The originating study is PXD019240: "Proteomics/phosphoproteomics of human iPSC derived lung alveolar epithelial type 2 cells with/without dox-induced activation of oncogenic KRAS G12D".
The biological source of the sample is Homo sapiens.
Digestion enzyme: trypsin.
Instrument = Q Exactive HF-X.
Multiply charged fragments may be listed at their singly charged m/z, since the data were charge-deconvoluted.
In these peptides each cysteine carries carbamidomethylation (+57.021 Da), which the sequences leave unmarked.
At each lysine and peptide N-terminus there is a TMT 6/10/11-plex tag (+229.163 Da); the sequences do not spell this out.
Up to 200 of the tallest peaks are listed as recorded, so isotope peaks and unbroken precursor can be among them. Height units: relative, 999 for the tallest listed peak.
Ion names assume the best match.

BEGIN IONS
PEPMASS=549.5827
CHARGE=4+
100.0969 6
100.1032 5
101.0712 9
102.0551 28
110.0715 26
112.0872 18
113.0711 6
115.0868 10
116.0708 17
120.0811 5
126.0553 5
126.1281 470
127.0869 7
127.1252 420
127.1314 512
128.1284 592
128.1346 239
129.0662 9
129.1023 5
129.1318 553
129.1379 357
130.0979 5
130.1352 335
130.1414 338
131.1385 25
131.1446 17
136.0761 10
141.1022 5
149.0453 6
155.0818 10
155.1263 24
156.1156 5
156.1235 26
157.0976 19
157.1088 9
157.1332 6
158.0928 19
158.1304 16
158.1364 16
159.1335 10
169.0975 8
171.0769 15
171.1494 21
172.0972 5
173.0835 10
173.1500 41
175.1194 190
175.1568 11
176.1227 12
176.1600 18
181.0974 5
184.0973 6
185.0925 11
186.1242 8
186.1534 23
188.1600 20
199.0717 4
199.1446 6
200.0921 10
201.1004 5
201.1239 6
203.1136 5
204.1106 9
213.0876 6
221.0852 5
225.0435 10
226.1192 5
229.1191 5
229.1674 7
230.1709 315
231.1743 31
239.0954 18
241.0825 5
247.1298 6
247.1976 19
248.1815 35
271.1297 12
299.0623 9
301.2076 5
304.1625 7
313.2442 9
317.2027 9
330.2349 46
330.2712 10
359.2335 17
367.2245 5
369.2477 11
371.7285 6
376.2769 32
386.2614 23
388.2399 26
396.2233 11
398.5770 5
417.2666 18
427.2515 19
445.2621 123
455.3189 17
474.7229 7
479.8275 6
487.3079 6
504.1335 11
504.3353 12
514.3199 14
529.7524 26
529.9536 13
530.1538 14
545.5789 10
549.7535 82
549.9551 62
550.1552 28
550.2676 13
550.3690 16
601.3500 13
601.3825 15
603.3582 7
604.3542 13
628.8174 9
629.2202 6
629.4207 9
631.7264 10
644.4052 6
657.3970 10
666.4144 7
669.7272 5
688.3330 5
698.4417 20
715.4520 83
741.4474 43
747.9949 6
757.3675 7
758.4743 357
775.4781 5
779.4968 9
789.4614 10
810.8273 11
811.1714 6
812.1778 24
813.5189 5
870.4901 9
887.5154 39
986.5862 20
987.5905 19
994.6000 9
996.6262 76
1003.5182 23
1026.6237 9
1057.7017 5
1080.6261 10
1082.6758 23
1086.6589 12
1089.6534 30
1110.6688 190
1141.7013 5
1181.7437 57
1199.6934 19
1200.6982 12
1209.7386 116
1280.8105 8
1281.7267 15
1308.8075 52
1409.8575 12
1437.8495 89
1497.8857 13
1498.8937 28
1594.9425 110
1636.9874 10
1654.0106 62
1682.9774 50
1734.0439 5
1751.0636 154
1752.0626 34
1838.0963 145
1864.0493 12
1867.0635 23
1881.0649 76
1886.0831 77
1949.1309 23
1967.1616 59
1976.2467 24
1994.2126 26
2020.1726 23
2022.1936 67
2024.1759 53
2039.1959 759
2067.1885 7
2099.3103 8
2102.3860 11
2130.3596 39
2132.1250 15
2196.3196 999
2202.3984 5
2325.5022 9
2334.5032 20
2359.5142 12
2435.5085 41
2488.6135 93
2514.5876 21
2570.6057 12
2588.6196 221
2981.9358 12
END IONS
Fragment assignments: [(175.1194, "y1"), (304.1625, "y2"), (758.4743, "y4"), (887.5154, "y5"), (986.5862, "y6"), (1199.6934, "y8"), (1654.0106, "y10"), (1751.0636, "y11"), (1838.0963, "y12"), (445.2621, "b2"), (996.6262, "b5"), (1110.6688, "b6"), (1209.7386, "b7"), (1308.8075, "b8"), (1437.8495, "b9"), (157.1088, "y1-H2O"), (158.0928, "y1-NH3"), (741.4474, "y4-NH3"), (870.4901, "y5-NH3"), (1636.9874, "y10-NH3"), (1734.0439, "y11-NH3"), (427.2515, "b2-H2O"), (330.2349, "a1"), (417.2666, "a2"), (514.3199, "a3"), (1082.6758, "a6"), (1181.7437, "a7"), (1280.8105, "a8"), (1409.8575, "a9"), (666.4144, "int. PPKN"), (101.0712, "Q immonium"), (102.0551, "E immonium"), (112.0872, "R-NH3 immonium"), (230.1709, "cleaved tag"), (126.1281, "tag reporter"), (127.1252, "tag reporter"), (127.1314, "tag reporter"), (128.1284, "tag reporter"), (128.1346, "tag reporter"), (129.1318, "tag reporter"), (129.1379, "tag reporter"), (130.1352, "tag reporter"), (130.1414, "tag reporter"), (131.1385, "tag reporter"), (131.1446, "tag reporter"), (176.1227, "y1+i"), (231.1743, "cleaved tag+i"), (987.5905, "y6+i"), (1200.6982, "y8+i"), (1752.0626, "y11+i")]
Possible sequences:
- QSPPKNVVEPKER (99%)
Mods: only the fixed ones; Molecular formula: C89[13C]12H170N23[15N]3O27; Intensity explained: 58%; Bond coverage: 10 of 12; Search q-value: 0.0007; Source protein: Isoform 2 of NADH dehydrogenase [ubiquinone] flavoprotein 3, mitochondrial (NDUFV3, P56181-2); Location: 52-64; Precursor neutral mass: 2194.302 Da; Order not shown by the fragments: P4-K5, P10-K11